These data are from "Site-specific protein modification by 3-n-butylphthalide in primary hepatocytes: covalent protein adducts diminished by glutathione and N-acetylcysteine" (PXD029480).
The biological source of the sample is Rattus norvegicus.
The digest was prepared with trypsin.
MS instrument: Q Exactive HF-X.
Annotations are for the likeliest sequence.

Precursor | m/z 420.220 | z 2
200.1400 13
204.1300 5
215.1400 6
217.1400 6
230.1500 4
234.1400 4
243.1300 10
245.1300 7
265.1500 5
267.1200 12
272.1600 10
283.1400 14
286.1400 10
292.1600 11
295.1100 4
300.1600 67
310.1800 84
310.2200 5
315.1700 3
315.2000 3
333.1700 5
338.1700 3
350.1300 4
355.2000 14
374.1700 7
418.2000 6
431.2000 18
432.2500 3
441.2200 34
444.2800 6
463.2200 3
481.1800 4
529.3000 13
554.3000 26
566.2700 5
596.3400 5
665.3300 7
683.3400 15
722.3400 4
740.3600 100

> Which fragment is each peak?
[(740.3600, "y6"), (310.1800, "y2"), (441.2200, "y3"), (554.3000, "y4"), (683.3400, "y5"), (286.1400, "b3"), (665.3300, "y5-H2O"), (245.1300, "internal LM"), (333.1700, "y5-H2O++"), (295.1100, "internal MY"), (722.3400, "y6-H2O")]

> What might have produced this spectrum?
VGELMYK [high, 99%]

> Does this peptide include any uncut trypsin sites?
No.

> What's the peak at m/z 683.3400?
At m/z 683.3400: y5, corresponding to the last 5 residues (ELMYK), charge 1+.

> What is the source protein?
Electrogenic aspartate/glutamate antiporter SLC25A12, mitochondrial (Slc25a12, F1LX07), residues 363 to 369 (not unique: other genes encoding it, 1).